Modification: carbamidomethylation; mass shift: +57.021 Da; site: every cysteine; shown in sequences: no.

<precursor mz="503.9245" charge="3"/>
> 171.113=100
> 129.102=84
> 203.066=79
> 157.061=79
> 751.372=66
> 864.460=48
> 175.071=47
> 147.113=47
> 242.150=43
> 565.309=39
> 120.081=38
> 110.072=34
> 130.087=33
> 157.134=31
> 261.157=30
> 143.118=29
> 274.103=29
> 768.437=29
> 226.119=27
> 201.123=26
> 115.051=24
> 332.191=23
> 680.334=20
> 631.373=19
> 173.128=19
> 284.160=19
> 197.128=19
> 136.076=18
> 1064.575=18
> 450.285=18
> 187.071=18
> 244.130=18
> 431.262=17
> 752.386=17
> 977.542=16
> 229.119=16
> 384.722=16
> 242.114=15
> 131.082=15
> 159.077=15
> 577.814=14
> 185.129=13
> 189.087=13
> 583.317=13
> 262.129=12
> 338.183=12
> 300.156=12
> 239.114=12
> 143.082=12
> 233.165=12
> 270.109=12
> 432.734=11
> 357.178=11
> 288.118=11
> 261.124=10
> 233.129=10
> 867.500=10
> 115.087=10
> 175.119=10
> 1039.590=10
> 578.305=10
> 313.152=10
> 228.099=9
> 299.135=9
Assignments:
- y1 +K, 147.11
- y3 +RF, 450.29
- y4 +D, 565.31
- y5 +D, 680.33
- y6 +A, 751.37
- y7 +L, 864.46
- y7++, 432.73
- y8 +L, 977.54
- y9 +S, 1064.58
- y10++ +T, 583.32
- b2 +SD, 203.07
- b3 +A, 274.10
- y1-H2O, 129.10
- y1-NH3, 130.09
- a2, 175.07
- internal AAT-H2O, 226.12
- internal AAT, 244.13
- internal LAD, 300.16
- immonium F, 120.08
Best match: SDAATSLLADDRFK
How sure: near certain
Elemental formula: C64H104N18O24
Mass error: +3.0 ppm
Share of listed intensity explained: 42%
Cleavages seen: 11 of 13
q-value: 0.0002
Source protein: NUC153 domain-containing protein (nol-10, Q19974)
Residues: 482-495
Taxon: Caenorhabditis elegans
Precursor neutral mass: 1508.752 Da
Residues the ladder does not order: S1-D2, R12-F13
Apparently also in the isolation window: LGALDATVHTVVANK [z=3] - b2 171.11, b3 242.15, y2 261.16, y3 332.19, y4 431.26, y6 631.37, y7 768.44, y8 867.50, y10 1039.59

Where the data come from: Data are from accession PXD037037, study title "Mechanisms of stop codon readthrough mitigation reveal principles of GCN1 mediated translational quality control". The study covers Caenorhabditis elegans and Homo sapiens. For digestion, trypsin was used. Instrument: Q Exactive HF; fragmentation: HCD.